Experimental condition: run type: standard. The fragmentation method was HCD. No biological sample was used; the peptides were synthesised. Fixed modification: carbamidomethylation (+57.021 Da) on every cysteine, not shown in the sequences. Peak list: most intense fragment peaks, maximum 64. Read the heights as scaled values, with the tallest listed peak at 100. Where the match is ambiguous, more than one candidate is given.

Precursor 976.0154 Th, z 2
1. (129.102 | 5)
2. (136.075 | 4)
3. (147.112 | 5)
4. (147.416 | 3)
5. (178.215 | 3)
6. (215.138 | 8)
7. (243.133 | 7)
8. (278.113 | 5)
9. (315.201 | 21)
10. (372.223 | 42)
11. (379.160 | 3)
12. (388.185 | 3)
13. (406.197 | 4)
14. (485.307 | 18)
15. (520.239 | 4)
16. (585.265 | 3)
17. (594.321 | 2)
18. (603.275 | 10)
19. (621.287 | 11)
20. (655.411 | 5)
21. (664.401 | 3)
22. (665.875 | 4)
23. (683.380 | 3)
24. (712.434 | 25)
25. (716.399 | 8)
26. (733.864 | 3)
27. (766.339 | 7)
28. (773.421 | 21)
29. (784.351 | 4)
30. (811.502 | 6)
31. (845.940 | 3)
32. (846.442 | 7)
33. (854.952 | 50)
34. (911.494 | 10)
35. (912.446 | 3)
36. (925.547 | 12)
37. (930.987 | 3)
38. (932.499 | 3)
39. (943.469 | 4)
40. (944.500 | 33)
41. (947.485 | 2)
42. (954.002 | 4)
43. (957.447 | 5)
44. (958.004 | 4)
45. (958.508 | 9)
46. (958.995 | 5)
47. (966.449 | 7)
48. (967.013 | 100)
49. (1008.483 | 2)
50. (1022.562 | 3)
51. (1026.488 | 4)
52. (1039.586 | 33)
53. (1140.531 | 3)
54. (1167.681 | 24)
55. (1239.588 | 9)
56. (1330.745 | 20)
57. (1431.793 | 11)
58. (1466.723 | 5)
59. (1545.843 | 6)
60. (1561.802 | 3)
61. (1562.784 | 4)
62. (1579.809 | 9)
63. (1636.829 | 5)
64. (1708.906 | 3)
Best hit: EIYNTYKNNVGGLLGPAK
Probability correct: 99%
Error: -2.5 ppm
Neutral mass: 1950.016 Da
Order taken from the database: G12-L13, P16-A17
Peak annotations: precursor-H2O++ at 967.01, y16++ at 854.95, y4+ at 372.22, y11+ at 1039.59, y8+ at 712.43, y12+ at 1167.68, y15++ at 773.42, y3+ at 315.20, y13+ at 1330.75, y5+ at 485.31, y10+ at 925.55, y14+ at 1431.79, b5+ at 621.29, y17++ at 911.49, b5-H2O+ at 603.28, b14+ at 1579.81, b10+ at 1239.59, y14++ at 716.40, a2+ at 215.14, y16-NH3++ at 846.44, b6-H2O+ at 766.34, b2+ at 243.13, y15+ at 1545.84, y9+ at 811.50, y7+ at 655.41, y1-H2O+ at 129.10, int. YN at 278.11, y1+ at 147.11, b15+ at 1636.83, b13+ at 1466.72, b6+ at 784.35, Y immonium at 136.08, b14-NH3+ at 1562.78, y13++ at 665.88, b8+ at 1026.49, b3+ at 406.20, b4+ at 520.24, int. YNT at 379.16, y16-H2O++ at 845.94, b14-H2O+ at 1561.80, b9+ at 1140.53, y11-NH3+ at 1022.56, y16+ at 1708.91, b7+ at 912.45, b3-H2O+ at 388.19, b13++ at 733.86, b8-H2O+ at 1008.48